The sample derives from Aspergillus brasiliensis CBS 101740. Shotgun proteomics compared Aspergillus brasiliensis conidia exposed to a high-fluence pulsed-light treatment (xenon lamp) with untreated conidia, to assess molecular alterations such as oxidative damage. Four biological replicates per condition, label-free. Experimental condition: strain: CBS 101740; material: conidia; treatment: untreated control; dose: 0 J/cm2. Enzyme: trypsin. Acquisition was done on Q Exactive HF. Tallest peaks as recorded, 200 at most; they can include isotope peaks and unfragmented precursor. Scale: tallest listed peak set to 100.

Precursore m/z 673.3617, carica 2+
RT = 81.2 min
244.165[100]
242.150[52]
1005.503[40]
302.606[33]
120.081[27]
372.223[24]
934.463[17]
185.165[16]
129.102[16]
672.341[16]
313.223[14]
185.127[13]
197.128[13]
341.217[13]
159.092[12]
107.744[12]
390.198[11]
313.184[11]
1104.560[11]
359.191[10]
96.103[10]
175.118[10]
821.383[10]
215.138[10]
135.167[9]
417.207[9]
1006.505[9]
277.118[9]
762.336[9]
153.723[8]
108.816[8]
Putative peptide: AGLVALEFWDPK
ID confidence: 99%
Modifications: none; Molecular formula: C65H96N14O17; Calculated monoisotopic mass: 1344.7078 Da; Precursor mass error: +0.8 ppm; Matched intensity: 63%; Bonds covered: 6 of 11; Source protein: Dipeptidyl peptidase 3 (ASPBRDRAFT_44409, A0A1L9UIK4); Position in protein: 556-567; Protein's organism: Aspergillus brasiliensis; Residues the ladder does not order: A1-L3, E7-W9, P11-K12
Marked peaks: y(2) (244.165); b(3) (242.150); y(8) (1005.503); immonium F (120.081); y(7) (934.463); y(1)-H2O (129.102); a(4) (313.223); internal AL (185.127); b(4) (341.217); immonium W (159.092); y(9) (1104.560); y(3) (359.191); y(6) (821.383); y(8) 13C (1006.505); internal EF (277.118)